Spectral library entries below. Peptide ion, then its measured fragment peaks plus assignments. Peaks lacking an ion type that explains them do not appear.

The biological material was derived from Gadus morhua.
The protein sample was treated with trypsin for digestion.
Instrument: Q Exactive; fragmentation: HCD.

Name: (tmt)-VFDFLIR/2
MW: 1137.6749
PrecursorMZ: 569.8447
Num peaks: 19
120.081 47 imm F
158.092 14 y1-NH3
175.119 79 y1
230.170 100 tag ion
261.160 8 int FL
263.103 6 int FD
271.176 18 y2-NH3
288.203 8 y2
301.243 19 a1
329.238 22 b1
410.171 10 int FDF
476.307 8 b2
548.355 79 y4
591.334 98 b3
710.407 8 a4
738.402 66 b4
810.451 18 y6
823.491 8 a5
851.486 35 b5
Estimated probability: 0.99

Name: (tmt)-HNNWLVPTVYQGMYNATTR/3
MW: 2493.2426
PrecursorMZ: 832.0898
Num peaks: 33
110.072 34 imm H
136.076 28 imm Y
159.092 42 imm W
171.113 14 int PT-CO
175.119 19 y1
181.097 43 int PT-H2O
199.108 22 int PT
230.170 77 tag ion
280.166 30 int VPT-H2O
298.161 42 b3++
298.176 17 int VPT
367.229 18 b1
382.688 12 b4-NH3++
391.201 80 b4++
447.743 29 b5++
481.272 12 b2
562.295 12 y5
595.315 69 b3
725.358 24 y6
753.400 30 a4
781.395 67 b4
856.398 13 y7
866.484 20 a5
894.479 100 b5
913.420 82 y8
965.553 13 a6
993.547 78 b6
1024.452 18 y9-NH3
1041.479 34 y9
1204.542 61 y10
1303.609 18 y11
1404.658 13 y12
1501.711 78 y13
Estimated probability: 0.99

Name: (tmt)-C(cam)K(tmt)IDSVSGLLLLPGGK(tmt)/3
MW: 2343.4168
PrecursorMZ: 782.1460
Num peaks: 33
155.081 2 int PG
199.181 2 int LL-CO
227.175 2 int LL
230.170 16 tag ion
294.189 13 y4++
376.276 8 y1
390.201 2 b1
433.297 6 y2
488.289 22 b4++
490.319 15 y3
531.805 6 b5++
569.362 1 y4-H2O
581.339 8 b6++
587.372 100 y4
615.850 2 b7-H2O++
624.855 6 b7++
644.360 6 b8-H2O++
653.366 44 b8++
700.456 14 y5
700.902 1 b9-H2O++
709.908 63 b9++
766.450 44 b10++
813.540 7 y6
822.992 9 b11++
926.625 3 y7
975.570 3 b4
1062.605 1 b5
1161.669 2 b6
1305.723 3 b8
1390.816 1 a9
1418.808 4 b9
1531.896 4 b10
1644.977 2 b11
Estimated probability: 0.99